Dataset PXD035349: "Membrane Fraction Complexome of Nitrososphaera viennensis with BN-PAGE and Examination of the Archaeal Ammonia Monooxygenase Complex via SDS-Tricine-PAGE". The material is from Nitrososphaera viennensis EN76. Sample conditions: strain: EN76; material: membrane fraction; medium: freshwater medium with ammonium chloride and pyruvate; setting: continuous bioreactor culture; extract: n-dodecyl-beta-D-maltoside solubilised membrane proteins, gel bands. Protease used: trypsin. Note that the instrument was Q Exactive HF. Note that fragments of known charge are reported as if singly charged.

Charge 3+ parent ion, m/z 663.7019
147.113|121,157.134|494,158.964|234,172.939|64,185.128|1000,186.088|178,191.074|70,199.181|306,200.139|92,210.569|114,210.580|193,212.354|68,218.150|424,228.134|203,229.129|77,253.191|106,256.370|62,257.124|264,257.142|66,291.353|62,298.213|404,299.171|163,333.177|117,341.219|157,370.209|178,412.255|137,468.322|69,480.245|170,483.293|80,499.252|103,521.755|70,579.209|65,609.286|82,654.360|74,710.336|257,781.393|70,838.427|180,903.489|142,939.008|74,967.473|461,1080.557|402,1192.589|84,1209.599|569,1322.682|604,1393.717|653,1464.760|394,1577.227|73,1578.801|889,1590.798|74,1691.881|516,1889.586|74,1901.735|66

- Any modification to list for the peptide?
  Negative.

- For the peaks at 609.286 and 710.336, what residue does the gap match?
  The gap is 101.050, which matches threonine (T), residue mass 101.048.

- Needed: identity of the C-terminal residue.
  The residue is lysine (K).

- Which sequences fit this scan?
  IALINAALEIEKTEFDAK (very high, 99%)

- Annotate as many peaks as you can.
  {"y1": 147.113, "a2": 157.134, "b2": 185.128, "int NA": 186.088, "y2-18": 200.139, "y2": 218.150, "int IN": 228.134, "int NAA": 257.124, "b3": 298.213, "int INA": 299.171, "y3": 333.177, "int LIN": 341.219, "int INAA": 370.209, "int ALIN": 412.255, "y4": 480.245, "y5": 609.286, "y6": 710.336, "y14-17^2": 781.393, "y7": 838.427, "y8": 967.473, "y9": 1080.557, "y10": 1209.599, "y11": 1322.682, "y12": 1393.717, "y13": 1464.760, "y14": 1578.801, "y15": 1691.881}